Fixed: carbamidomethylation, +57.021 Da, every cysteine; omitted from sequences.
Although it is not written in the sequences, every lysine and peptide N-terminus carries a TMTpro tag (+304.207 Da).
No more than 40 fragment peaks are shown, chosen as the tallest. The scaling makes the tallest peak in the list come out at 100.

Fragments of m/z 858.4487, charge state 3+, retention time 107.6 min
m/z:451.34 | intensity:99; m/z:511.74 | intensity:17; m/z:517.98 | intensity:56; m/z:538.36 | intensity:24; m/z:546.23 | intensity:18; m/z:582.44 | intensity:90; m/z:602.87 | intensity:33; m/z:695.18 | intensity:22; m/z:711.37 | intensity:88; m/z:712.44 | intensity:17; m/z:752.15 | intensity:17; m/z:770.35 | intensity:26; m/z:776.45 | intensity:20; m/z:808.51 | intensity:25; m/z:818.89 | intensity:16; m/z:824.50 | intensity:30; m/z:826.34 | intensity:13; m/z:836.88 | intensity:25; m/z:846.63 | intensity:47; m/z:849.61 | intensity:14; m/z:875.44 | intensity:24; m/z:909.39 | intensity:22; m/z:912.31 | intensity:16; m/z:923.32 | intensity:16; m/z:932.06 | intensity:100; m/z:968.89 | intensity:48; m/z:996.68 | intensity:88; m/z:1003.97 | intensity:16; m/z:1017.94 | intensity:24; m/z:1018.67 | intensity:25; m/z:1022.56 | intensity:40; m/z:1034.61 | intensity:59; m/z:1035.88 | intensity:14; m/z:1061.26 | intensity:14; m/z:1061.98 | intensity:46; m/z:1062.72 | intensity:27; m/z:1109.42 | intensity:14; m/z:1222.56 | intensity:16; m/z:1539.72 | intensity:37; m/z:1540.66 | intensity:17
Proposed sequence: SEDCILSLDSDPLLEMK [confident]
PTMs: only the fixed ones
Chemical formula: C98[13C]14H187N21[15N]4O38S2
Precursor mass error: -0.7 ppm
Bonds covered: 10 of 16
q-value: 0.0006
Organism: Homo sapiens
Measured neutral mass: 2572.324 Da
Stretches of unproven order: S1-I5, D9-D11
Ion assignments: [(451.34, "y1"), (511.74, "b6^2"), (517.98, "y6^2"), (582.44, "y2"), (602.87, "b8-18^2"), (711.37, "y3"), (712.44, "y3+i"), (770.35, "b11^2"), (776.45, "y11^2"), (818.89, "b12^2"), (824.50, "y4"), (875.44, "b13^2"), (909.39, "b5"), (932.06, "b14^2"), (996.68, "b15^2"), (1022.56, "b6"), (1034.61, "y6"), (1061.98, "b16^2"), (1109.42, "b7"), (1222.56, "b8"), (1539.72, "b11"), (1540.66, "b11+i")]

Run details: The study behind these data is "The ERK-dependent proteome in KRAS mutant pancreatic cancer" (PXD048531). Sampled organism(s): Homo sapiens. Recorded for this sample: material: cultured cells; health: pancreatic ductal adenocarcinoma (KRAS mutant); extract: total peptides (global proteome); multiplexed conditions: SCH772984 1 uM vs vehicle (DMSO), 1 h and 24 h; fraction: 15. Peptides were generated by digestion with trypsin. Spectra were acquired by CID fragmentation; the instrument was Orbitrap Fusion Lumos. Fragment m/z values are accurate only to about 0.5.